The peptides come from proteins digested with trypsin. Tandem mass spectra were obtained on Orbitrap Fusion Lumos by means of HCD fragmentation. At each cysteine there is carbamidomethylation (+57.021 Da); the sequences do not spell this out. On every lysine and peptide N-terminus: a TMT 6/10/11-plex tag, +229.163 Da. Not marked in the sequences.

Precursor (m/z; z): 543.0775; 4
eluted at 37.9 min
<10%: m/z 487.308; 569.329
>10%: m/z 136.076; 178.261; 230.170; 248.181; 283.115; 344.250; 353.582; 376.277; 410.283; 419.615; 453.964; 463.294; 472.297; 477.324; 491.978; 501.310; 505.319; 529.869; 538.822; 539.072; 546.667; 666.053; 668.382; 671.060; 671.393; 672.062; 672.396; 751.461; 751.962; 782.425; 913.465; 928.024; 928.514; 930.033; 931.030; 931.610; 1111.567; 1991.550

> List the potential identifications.
#1 KNKPTMNYEK | firm, 99%

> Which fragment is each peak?
imm Y = 136.076; tag ion = 230.170; b3+++ = 353.582; y1 = 376.277; b5+++ = 419.615; b6+++ = 463.294; y2-H2O = 487.308; b7+++ = 501.310; y2 = 505.319; b3++ = 529.869; precursor-NH3++++ = 538.822; precursor-NH3++++ iso1 = 539.072; y3 = 668.382; b7++ = 751.461; b7++ iso1 = 751.962; y4 = 782.425; y5 = 913.465; y7 = 1111.567

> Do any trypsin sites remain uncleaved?
n = 1; after K1.

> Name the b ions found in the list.
b3, b5, b6 and b7.

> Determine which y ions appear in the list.
y1, y2, y3, y4, y5 and y7.

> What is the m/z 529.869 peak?
The signal at m/z 529.869 is annotated b3++: the first 3 residues (KNK), charge 2+.